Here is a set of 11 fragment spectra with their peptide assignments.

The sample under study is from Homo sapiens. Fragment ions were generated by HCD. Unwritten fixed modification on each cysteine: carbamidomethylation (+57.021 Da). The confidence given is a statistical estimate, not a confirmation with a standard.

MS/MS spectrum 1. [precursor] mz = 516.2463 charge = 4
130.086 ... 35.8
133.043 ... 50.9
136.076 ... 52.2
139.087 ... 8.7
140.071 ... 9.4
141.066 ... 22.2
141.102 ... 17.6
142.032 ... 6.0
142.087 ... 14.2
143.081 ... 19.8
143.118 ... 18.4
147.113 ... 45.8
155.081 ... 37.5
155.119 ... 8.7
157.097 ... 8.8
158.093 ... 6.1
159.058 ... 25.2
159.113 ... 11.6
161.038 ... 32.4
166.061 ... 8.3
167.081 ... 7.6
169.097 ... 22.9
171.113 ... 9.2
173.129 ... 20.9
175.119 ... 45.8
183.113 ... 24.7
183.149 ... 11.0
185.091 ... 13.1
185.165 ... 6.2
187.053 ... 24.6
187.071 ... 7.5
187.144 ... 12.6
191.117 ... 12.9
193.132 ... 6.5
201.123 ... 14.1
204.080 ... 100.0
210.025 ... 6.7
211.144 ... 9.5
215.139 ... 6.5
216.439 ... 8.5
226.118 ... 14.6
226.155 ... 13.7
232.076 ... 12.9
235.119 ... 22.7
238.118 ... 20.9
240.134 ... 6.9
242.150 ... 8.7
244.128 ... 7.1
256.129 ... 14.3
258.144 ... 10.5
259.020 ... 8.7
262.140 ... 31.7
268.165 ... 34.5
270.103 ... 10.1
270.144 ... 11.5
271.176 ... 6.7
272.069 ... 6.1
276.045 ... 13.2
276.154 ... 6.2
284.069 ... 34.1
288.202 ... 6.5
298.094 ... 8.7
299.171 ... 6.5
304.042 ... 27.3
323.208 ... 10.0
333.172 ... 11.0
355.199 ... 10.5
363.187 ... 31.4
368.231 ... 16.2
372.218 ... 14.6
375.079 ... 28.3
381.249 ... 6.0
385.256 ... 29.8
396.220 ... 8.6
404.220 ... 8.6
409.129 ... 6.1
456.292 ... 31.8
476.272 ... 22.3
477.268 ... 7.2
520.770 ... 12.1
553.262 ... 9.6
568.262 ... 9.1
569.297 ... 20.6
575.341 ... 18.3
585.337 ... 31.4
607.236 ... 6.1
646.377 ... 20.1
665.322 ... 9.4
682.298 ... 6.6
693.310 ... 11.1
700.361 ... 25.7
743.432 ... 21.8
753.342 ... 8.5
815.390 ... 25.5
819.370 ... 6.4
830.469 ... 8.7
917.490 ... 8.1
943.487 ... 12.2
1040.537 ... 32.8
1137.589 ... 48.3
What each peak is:
- 175.119: y1
- 288.202: y2
- 385.256: y3
- 193.132: y3^2+
- 456.292: y4
- 585.337: y5
- 700.361: y6
- 815.390: y7
- 943.487: y8
- 1040.537: y9
- 520.770: y9^2+
- 1137.589: y10
- 569.297: y10^2+
- 232.076: b2
- 158.093: y1-17
- 271.176: y2-17
- 368.231: y3-17
- 133.043: a1
- 204.080: a2
- 226.118: int. APG
- 268.165: int. PGL
- 299.171: int. GLQ
- 323.208: int. PPK
- 553.262: int. PPKDD
- 693.310: int. PGLQCH
Best candidate: CAPGLQCHPPKDDEAPLR isolated at M+1
Reliability: 90%
Other possibilities: none close
Modified residues: only the fixed ones
Elemental formula: C86H137N27O28S2
Residues the ladder does not order: C1-A2, P3-H8

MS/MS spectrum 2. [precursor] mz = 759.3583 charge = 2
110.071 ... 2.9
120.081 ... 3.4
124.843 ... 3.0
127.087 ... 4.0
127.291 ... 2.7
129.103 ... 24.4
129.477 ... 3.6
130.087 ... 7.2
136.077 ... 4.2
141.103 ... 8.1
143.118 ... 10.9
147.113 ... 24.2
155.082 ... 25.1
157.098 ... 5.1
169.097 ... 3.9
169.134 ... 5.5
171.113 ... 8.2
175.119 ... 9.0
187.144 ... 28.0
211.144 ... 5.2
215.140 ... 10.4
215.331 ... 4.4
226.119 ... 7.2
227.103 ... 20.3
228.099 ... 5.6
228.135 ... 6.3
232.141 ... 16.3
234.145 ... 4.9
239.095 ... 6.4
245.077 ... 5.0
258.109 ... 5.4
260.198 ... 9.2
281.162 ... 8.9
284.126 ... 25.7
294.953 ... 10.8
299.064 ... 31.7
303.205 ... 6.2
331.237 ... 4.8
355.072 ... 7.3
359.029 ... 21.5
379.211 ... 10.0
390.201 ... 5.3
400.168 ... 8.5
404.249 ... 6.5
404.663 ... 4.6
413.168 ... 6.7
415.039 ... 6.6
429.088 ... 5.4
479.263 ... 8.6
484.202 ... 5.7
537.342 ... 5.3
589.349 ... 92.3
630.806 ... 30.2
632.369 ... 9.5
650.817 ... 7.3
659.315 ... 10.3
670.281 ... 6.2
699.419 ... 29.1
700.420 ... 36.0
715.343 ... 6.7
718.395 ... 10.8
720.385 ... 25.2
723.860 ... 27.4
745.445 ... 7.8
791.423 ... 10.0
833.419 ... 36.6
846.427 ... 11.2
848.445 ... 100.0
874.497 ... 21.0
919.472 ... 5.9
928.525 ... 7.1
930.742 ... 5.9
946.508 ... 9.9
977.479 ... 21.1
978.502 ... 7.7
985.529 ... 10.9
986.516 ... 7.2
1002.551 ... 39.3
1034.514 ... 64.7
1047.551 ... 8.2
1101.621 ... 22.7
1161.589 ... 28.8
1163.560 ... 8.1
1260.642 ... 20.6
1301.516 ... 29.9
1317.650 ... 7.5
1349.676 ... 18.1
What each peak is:
- 175.119: y1
- 232.141: y2
- 379.211: y3
- 589.349: y5
- 720.385: y6
- 791.423: y7
- 848.445: y8
- 977.479: y9
- 1034.514: y10
- 1163.560: y11
- 630.806: y12^2+
- 1317.650: y13
- 659.315: y13^2+
- 258.109: b3
- 484.202: b5
- 670.281: b7
- 284.126: int. EGP
- 413.168: int. EGPE
- 120.081: Imm-F
Best candidate: AEGPEGEGAMPLFGR
Reliability: 99%
Other possibilities: none close
Modified residues: none
Elemental formula: C65H100N18O22S
Residues the ladder does not order: A1-E2, P11-L12

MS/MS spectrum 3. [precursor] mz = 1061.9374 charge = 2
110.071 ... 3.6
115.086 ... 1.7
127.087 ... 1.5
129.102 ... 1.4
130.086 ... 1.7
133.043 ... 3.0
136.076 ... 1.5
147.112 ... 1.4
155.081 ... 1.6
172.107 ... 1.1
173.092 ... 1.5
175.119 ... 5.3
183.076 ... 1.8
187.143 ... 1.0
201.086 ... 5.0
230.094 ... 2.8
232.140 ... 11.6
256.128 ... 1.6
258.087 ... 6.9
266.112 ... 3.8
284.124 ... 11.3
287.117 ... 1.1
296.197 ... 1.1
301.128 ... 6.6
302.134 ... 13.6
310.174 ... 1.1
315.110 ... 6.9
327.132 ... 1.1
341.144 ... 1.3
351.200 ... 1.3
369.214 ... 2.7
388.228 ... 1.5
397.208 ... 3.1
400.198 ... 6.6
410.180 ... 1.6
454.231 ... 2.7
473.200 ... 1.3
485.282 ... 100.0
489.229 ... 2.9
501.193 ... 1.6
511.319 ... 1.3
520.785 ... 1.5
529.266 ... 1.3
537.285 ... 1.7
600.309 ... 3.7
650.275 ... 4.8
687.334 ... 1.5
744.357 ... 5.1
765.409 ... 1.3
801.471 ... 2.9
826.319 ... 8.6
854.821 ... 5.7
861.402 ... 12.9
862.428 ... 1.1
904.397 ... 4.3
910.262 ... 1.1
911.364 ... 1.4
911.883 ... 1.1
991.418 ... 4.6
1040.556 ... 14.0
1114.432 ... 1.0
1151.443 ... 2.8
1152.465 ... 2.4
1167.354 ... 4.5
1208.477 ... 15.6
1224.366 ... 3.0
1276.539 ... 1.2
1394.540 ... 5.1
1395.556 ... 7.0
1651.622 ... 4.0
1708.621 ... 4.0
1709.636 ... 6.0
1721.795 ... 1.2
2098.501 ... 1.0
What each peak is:
- 175.119: y1
- 232.140: y2
- 388.228: y4
- 485.282: y5
- 600.309: y6
- 687.334: y7
- 744.357: y8
- 904.397: y9
- 991.418: y10
- 1151.443: y11
- 1208.477: y12
- 1394.540: y13
- 1651.622: y15
- 826.319: y15^2+
- 1708.621: y16
- 854.821: y16^2+
- 911.364: y17^2+
- 201.086: b2
- 302.134: b3
- 183.076: b2-18
- 284.124: b3-18
- 397.208: b4-18
- 454.231: b5-18
- 1114.432: b10-18
- 173.092: a2
- 127.087: int. GP-28
- 155.081: int. GP
- 230.094: int. PC-28
- 258.087: int. PC
- 315.110: int. GPC
- 369.214: int. TLGP
- 501.193: int. GPCW
- 133.043: Imm-C(cam)
- 1709.636: y16 iso1
Best candidate: EATLGPCWGCSCGSDPGVGR
Reliability: 99%
Other possibilities: none close
Modified residues: only the fixed ones
Elemental formula: C85H131N27O31S3
Residues the ladder does not order: E1-A2, P6-C7, G17-V18

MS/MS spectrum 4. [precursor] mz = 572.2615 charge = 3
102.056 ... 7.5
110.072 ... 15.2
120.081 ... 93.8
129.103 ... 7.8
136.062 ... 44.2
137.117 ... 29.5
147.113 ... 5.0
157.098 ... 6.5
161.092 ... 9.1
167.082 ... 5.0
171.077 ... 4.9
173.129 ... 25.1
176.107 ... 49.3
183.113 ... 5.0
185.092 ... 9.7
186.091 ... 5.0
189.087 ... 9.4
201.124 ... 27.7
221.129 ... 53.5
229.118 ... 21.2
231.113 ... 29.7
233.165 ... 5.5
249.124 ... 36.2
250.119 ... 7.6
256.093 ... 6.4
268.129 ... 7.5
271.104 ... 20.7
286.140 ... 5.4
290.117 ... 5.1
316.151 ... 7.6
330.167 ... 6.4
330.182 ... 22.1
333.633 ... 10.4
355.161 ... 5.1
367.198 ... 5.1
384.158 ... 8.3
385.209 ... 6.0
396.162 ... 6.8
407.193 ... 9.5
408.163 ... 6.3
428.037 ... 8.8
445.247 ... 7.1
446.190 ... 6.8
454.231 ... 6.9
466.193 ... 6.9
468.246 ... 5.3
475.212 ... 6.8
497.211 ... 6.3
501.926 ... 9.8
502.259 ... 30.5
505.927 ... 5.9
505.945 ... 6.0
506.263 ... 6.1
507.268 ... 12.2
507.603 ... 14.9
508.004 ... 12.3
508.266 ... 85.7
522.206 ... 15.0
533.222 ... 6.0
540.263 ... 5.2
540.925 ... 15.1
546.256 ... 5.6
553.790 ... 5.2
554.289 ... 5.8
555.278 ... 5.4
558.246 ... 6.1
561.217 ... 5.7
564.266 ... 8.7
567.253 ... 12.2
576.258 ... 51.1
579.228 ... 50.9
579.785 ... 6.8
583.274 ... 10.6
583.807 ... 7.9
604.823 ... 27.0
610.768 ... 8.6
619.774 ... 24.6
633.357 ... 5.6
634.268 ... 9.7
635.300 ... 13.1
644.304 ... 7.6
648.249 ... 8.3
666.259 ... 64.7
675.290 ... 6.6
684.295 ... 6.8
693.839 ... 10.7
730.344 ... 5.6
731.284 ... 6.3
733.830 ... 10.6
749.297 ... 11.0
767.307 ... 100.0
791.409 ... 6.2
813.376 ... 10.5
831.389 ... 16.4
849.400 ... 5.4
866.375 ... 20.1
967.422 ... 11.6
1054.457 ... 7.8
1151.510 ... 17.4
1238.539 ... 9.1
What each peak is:
- 271.104: y2
- 408.163: y3
- 522.206: y5
- 579.228: y6
- 290.117: y6^2+
- 666.259: y7
- 333.633: y7^2+
- 767.307: y8
- 384.158: y8^2+
- 866.375: y9
- 967.422: y10
- 1054.457: y11
- 1151.510: y12
- 576.258: y12^2+
- 1238.539: y13
- 619.774: y13^2+
- 684.295: y14^2+
- 733.830: y15^2+
- 249.124: b2
- 564.266: b5
- 849.400: b8
- 561.217: y6-18
- 648.249: y7-18
- 749.297: y8-18
- 475.212: y10-18^2+
- 567.253: y12-18^2+
- 610.768: y13-18^2+
- 675.290: y14-18^2+
- 231.113: b2-18
- 330.182: b3-18
- 546.256: b5-18
- 730.344: b7-18
- 831.389: b8-18
- 221.129: a2
- 157.098: int. SP-28
- 161.092: int. ST-28
- 167.082: int. SP-18
- 171.077: int. ST-18
- 173.129: int. TV-28
- 183.113: int. TV-18
- 185.092: int. SP
- 189.087: int. ST
- 201.124: int. TV
- 229.118: int. VE
- 268.129: int. PST-18
- 286.140: int. PST
- 316.151: int. VES
- 330.167: int. TVE
- 385.209: int. PSTV
- 102.056: Imm-E
- 110.072: Imm-H
- 120.081: Imm-F
Best candidate: FTVESPSTVTSGGGHHD
Reliability: 99%
Other possibilities: none close
Modified residues: none
Elemental formula: C72H107N21O28
Residues the ladder does not order: F1-T2, H16-D17

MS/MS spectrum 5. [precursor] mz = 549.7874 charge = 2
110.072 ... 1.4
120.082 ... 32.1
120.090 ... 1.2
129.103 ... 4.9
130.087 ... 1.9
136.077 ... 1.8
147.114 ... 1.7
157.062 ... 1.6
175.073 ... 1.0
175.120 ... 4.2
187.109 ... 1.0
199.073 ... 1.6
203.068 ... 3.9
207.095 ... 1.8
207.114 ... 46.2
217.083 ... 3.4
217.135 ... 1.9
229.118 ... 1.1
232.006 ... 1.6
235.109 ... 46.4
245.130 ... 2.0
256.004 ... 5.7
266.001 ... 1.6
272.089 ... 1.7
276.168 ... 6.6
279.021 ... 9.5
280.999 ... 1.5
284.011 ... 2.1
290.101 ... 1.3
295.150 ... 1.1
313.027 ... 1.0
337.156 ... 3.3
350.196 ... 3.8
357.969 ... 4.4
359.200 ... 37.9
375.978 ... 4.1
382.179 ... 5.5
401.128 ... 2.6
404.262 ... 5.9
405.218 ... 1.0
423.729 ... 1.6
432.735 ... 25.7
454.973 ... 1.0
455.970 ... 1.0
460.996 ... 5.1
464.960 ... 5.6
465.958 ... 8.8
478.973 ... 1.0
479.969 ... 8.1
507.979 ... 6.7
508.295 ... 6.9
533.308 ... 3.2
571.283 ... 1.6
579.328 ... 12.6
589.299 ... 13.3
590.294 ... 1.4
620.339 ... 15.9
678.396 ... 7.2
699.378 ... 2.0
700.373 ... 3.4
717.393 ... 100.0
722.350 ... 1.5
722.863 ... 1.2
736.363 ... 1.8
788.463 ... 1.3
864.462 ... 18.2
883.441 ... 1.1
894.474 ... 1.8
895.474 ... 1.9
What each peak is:
- 147.114: y1
- 404.262: y3
- 533.308: y4
- 620.339: y5
- 717.393: y6
- 359.200: y6^2+
- 864.462: y7
- 432.735: y7^2+
- 235.109: b2
- 382.179: b3
- 129.103: y1-18
- 130.087: y1-17
- 699.378: y6-18
- 700.373: y6-17
- 350.196: y6-18^2+
- 423.729: y7-18^2+
- 207.114: a2
- 199.073: int. SE-18
- 217.083: int. SE
- 217.135: int. FP-28
- 245.130: int. FP
- 571.283: int. PSETR
- 120.082: Imm-F
Best candidate: SFFPSETRK
Reliability: 99%
Other possibilities: none close
Modified residues: none
Elemental formula: C50H75N13O15
Residues the ladder does not order: S1-F2, T7-R8

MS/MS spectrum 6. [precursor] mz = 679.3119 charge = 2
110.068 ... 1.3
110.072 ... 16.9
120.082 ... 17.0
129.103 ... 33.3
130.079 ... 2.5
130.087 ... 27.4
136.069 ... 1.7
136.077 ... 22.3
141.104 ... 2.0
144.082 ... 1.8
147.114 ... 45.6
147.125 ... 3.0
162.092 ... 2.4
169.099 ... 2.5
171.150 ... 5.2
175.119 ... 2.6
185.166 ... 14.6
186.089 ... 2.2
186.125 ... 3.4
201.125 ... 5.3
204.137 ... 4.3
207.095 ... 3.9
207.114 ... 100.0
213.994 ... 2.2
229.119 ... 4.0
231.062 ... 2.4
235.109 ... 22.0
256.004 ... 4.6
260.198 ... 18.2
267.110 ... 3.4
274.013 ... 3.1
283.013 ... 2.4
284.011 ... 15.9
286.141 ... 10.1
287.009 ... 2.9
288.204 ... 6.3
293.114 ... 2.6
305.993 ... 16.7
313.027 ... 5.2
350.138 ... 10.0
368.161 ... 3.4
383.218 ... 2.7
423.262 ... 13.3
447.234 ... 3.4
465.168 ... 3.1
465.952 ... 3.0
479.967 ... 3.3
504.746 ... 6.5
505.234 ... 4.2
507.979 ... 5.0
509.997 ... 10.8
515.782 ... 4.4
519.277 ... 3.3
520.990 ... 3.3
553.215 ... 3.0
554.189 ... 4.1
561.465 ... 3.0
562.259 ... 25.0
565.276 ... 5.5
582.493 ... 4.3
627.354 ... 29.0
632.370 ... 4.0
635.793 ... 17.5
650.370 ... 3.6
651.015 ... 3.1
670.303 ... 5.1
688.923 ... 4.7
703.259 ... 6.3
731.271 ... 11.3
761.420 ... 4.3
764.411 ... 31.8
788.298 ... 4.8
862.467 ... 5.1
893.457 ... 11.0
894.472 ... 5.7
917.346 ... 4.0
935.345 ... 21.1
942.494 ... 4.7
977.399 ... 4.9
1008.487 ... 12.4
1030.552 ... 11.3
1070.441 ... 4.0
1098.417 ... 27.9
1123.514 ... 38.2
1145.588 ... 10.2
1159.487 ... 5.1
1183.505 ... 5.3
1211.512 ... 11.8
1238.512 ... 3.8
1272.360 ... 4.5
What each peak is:
- 147.114: y1
- 260.198: y2
- 423.262: y3
- 627.354: y5
- 764.411: y6
- 893.457: y7
- 447.234: y7^2+
- 1008.487: y8
- 504.746: y8^2+
- 1123.514: y9
- 562.259: y9^2+
- 635.793: y10^2+
- 235.109: b2
- 350.138: b3
- 465.168: b4
- 731.271: b6
- 788.298: b7
- 935.345: b8
- 1098.417: b9
- 1211.512: b10
- 129.103: y1-18
- 130.087: y1-17
- 917.346: b8-18
- 207.114: a2
- 1183.505: a10
- 670.303: precursor-18^2+
- 231.062: int. DD
- 267.110: int. EH
- 368.161: int. GFY
- 110.072: Imm-H
- 120.082: Imm-F
- 136.077: Imm-Y
Best candidate: SFDDEHGFYLK
Reliability: 99%
Other possibilities: none close
Modified residues: none
Elemental formula: C63H84N14O20
Residues the ladder does not order: none

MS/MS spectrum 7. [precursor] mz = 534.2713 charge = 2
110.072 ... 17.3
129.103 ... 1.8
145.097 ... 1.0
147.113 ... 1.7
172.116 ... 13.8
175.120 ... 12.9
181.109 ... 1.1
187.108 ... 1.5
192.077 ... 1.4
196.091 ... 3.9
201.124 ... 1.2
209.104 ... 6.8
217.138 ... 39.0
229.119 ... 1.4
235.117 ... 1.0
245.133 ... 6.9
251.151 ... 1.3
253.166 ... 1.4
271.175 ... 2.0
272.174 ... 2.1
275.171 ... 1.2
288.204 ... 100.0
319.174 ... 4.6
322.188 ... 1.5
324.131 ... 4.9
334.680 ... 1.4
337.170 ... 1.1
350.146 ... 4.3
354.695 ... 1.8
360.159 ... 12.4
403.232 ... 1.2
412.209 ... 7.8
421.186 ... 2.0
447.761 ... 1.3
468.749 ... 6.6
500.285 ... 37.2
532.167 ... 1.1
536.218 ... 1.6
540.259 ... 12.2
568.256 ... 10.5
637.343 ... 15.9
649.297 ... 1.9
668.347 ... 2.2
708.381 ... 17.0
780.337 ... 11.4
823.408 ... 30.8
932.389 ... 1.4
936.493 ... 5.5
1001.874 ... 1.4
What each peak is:
- 175.120: y1
- 288.204: y2
- 403.232: y3
- 500.285: y4
- 637.343: y5
- 319.174: y5^2+
- 708.381: y6
- 354.695: y6^2+
- 823.408: y7
- 412.209: y7^2+
- 936.493: y8
- 468.749: y8^2+
- 245.133: b2
- 360.159: b3
- 568.256: b5
- 780.337: b7
- 271.175: y2-17
- 217.138: a2
- 540.259: a5
- 181.109: int. AH-28
- 201.124: int. LD-28
- 209.104: int. AH
- 229.119: int. LD
- 235.117: int. HP
- 324.131: int. DAH
- 350.146: int. HPD
- 421.186: int. DAHP
- 110.072: Imm-H
Best candidate: MLDAHPDIR
Reliability: 99%
Other possibilities: none close
Modified residues: none
Elemental formula: C45H74N14O14S
Residues the ladder does not order: none

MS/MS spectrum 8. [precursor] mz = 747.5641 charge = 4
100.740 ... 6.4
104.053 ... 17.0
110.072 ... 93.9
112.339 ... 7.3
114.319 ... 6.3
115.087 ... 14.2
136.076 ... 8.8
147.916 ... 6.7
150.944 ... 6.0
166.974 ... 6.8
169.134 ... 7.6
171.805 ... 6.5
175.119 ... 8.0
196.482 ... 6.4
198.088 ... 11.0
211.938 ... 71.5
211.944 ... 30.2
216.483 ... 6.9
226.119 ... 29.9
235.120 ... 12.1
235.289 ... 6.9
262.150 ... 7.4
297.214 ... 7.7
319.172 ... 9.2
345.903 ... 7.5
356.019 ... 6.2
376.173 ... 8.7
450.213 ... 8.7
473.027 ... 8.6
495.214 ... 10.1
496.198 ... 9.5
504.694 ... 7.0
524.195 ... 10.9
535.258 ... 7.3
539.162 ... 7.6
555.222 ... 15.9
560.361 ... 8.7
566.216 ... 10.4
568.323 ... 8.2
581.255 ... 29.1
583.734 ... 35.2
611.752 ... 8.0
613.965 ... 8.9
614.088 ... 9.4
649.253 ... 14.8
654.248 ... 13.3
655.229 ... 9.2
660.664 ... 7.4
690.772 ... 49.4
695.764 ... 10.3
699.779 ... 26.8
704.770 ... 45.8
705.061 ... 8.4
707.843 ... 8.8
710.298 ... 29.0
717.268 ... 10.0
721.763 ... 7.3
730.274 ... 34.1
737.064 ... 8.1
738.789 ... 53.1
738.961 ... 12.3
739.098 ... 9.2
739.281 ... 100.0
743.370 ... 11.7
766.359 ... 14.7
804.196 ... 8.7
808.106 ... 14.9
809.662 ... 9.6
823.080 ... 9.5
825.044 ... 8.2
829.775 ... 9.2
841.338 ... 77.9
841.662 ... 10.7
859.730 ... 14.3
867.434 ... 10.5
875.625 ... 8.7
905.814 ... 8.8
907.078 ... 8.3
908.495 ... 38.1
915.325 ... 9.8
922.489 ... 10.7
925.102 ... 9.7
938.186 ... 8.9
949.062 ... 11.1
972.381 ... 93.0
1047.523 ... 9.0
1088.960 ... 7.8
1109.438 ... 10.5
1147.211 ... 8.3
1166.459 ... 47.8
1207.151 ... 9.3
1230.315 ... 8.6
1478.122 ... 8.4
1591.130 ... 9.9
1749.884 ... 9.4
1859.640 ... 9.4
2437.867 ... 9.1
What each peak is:
- 175.119: y1
- 262.150: y2
- 319.172: y3
- 450.213: y4
- 581.255: y5
- 710.298: y6
- 841.338: y7
- 972.381: y8
- 1109.438: y9
- 555.222: y9^2+
- 1166.459: y10
- 583.734: y10^2+
- 649.253: y11^2+
- 699.779: y12^2+
- 690.772: y12-18^2+
- 376.173: int. THH
- 104.053: Imm-M
- 110.072: Imm-H
Best candidate: (+42.01)-ALTHHPAAMSNGNMNTMGHMMEMMGSR
Reliability: 99%
Other possibilities: none close
Modified residues: acetylation on the N-terminus
Elemental formula: C118H191N39O38S7
Residues the ladder does not order: A1-N15

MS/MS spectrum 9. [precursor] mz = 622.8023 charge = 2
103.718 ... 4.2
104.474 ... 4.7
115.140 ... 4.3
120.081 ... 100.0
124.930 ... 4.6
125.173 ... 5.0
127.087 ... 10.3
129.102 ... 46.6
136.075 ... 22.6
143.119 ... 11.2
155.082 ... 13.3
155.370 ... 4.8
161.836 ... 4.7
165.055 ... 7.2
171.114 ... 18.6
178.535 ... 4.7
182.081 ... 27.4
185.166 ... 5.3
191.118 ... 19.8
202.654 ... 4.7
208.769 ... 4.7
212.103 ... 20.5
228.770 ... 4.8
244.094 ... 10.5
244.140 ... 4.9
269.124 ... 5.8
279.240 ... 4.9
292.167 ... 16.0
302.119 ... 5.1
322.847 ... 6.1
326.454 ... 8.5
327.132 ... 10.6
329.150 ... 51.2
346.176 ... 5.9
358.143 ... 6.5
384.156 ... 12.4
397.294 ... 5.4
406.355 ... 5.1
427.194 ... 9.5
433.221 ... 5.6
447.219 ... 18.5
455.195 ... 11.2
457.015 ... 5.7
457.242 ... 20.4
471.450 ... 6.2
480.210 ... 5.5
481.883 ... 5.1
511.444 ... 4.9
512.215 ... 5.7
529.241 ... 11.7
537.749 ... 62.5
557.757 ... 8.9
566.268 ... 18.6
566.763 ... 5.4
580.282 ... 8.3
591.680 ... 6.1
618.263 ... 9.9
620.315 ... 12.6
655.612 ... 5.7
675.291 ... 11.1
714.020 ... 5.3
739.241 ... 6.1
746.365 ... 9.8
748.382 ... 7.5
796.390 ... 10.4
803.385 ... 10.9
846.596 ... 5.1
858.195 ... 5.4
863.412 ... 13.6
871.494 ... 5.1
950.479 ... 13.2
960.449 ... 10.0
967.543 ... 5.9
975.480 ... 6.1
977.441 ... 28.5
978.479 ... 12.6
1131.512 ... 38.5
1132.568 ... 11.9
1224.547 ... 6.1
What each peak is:
- 182.081: y1
- 329.150: y2
- 457.242: y3
- 620.315: y4
- 977.441: y7
- 537.749: y8^2+
- 1131.512: y9
- 566.268: y9^2+
- 171.114: b2
- 529.241: y8-17^2+
- 480.210: b5-17
- 143.119: a2
- 127.087: int. GP-28
- 155.082: int. GP
- 212.103: int. PN
- 244.094: int. DQ
- 269.124: int. GPN
- 292.167: int. YK
- 327.132: int. PND
- 120.081: Imm-F
- 136.075: Imm-Y
Best candidate: LGPNDQYKFY
Reliability: 99%
Other possibilities: none close
Modified residues: none
Elemental formula: C59H81N13O17
Residues the ladder does not order: N4-Q6

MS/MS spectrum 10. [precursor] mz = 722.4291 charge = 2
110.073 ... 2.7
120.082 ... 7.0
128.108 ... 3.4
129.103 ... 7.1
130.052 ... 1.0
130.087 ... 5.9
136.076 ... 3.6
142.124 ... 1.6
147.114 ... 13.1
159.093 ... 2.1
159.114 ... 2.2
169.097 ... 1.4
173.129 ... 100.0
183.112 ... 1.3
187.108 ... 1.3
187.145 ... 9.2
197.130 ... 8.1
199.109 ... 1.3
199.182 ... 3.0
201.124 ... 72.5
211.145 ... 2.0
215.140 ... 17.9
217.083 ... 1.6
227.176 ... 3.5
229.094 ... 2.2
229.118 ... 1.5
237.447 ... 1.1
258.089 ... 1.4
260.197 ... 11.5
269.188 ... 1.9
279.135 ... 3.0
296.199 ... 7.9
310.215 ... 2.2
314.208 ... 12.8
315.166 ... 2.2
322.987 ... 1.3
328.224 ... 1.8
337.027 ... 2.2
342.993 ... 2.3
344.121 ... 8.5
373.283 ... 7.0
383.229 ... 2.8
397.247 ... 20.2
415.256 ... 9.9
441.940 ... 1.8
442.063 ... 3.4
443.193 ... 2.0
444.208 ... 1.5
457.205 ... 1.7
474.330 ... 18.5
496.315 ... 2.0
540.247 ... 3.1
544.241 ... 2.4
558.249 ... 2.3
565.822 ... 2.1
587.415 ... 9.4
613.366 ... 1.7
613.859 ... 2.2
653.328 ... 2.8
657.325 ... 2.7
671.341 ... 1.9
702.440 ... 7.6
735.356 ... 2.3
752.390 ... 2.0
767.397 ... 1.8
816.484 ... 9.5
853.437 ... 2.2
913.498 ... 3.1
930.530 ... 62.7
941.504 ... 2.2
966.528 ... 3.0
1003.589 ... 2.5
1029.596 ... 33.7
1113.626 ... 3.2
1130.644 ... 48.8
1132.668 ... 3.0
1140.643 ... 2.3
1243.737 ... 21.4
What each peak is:
- 147.114: y1
- 260.197: y2
- 373.283: y3
- 474.330: y4
- 587.415: y5
- 702.440: y6
- 816.484: y7
- 930.530: y8
- 1029.596: y9
- 1130.644: y10
- 565.822: y10^2+
- 1243.737: y11
- 201.124: b2
- 314.208: b3
- 415.256: b4
- 129.103: y1-18
- 130.087: y1-17
- 913.498: y8-17
- 1113.626: y10-17
- 613.366: y11-18^2+
- 613.859: y11-17^2+
- 183.112: b2-18
- 296.199: b3-18
- 397.247: b4-18
- 496.315: b5-18
- 173.129: a2
- 187.145: int. LT-28
- 197.130: int. LT-18
- 199.182: int. IL-28
- 215.140: int. LT
- 227.176: int. IL
- 229.094: int. NN
- 229.118: int. DI
- 310.215: int. ILT-18
- 315.166: int. TVN
- 328.224: int. ILT
- 344.121: int. NND
- 443.193: int. VNND
- 444.208: int. NDIT
- 457.205: int. NNDI
Best candidate: SILTVNNDITLLK
Reliability: 99%
Other possibilities: none close
Modified residues: none
Elemental formula: C64H114N16O21
Residues the ladder does not order: S1-I2

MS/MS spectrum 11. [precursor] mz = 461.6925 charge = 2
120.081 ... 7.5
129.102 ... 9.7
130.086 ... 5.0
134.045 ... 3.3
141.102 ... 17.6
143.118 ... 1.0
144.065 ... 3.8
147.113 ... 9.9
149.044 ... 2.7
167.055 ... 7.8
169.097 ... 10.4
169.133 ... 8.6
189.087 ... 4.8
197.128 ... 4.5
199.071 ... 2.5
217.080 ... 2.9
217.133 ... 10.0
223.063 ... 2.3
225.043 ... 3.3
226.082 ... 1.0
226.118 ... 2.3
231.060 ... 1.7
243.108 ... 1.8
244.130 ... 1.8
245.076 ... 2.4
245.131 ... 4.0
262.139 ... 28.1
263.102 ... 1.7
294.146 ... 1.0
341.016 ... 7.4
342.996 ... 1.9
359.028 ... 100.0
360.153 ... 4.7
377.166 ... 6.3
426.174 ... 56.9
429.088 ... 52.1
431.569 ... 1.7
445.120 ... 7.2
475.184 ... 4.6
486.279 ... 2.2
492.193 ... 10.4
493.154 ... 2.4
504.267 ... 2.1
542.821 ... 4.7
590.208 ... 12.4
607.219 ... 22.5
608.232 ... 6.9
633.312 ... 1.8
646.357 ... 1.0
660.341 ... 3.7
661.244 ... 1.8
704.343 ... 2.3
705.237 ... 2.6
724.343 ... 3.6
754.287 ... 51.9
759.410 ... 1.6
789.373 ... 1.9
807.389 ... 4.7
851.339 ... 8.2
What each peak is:
- 147.113: y1
- 262.139: y2
- 377.166: y3
- 492.193: y4
- 607.219: y5
- 754.287: y6
- 851.339: y7
- 426.174: y7^2+
- 169.097: b2
- 661.244: b6
- 129.102: y1-18
- 130.086: y1-17
- 244.130: y2-18
- 141.102: a2
- 231.060: int. DD
- 263.102: int. FD
- 360.153: int. PFD
- 475.184: int. PFDD
- 493.154: int. FDDD
- 590.208: int. PFDDD
- 705.237: int. PFDDDD
- 120.081: Imm-F
Best candidate: APFDDDDK
Reliability: 99%
Other possibilities: none close
Modified residues: none
Elemental formula: C39H55N9O17
Residues the ladder does not order: none